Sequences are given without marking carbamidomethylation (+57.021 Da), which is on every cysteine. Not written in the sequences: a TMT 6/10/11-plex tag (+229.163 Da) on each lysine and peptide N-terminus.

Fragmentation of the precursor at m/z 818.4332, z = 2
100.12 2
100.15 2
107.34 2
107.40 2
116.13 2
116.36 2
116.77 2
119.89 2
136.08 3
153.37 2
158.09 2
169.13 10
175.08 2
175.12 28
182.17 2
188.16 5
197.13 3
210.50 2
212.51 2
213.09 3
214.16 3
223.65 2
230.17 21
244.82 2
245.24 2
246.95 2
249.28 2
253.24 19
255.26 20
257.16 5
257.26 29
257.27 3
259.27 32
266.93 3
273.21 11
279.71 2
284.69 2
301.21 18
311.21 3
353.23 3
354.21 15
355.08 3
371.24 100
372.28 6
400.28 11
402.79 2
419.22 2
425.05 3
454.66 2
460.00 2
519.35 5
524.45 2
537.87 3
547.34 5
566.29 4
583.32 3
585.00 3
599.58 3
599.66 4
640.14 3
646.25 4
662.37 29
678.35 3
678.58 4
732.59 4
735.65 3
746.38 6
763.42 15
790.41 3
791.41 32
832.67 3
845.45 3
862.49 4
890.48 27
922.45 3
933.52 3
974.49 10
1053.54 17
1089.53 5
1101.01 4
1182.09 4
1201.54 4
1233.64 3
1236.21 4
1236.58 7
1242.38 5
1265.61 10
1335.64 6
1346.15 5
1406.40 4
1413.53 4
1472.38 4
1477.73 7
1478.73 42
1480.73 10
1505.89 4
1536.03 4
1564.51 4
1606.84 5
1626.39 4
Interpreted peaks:
mz,ion
136.08,imm Y
158.09,y1-17
169.13,int. PV-28
175.12,y1
197.13,int. PV
213.09,int. PD
230.17,cleaved tag
257.16,y2-17
273.21,a1
301.21,b1
353.23,y3-18
354.21,y3-17
371.24,y3
372.28,a2
400.28,b2
519.35,a3
547.34,b3
566.29,y5-17
583.32,y5
662.37,b4
746.38,y6
763.42,a5
791.41,b5
845.45,y7
862.49,a6
890.48,b6
974.49,y8
1053.54,b7
1089.53,y9
1236.58,y10
1265.61,b9
1335.64,y11
What it could be: {"AVFDEVYPDPVR": 0.99}
Modifications: only the fixed ones | Elemental formula: C73[13C]4H115N16[15N]O22 | Precursor error: +0.7 ppm | Intensity explained: 56% | Protein's organism: Mytilus galloprovincialis | Observed mass: 1634.852 Da | Order taken from the database: P8-D9, P10-V11

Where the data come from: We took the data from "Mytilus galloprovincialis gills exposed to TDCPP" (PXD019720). Sample organism: Mytilus galloprovincialis. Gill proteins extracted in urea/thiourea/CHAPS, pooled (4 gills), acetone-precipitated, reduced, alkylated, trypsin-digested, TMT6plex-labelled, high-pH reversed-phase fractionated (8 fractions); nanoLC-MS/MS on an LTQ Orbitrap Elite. Sample conditions: run type: fraction series; material: gills; mixed conditions: control, solvent control (acetone) and TDCPP 10 µg/L at 7 and 28 days; extract: high pH reversed-phase peptide fraction; fraction: fraction 3. The protease here was trypsin. Which instrument? LTQ Orbitrap Elite.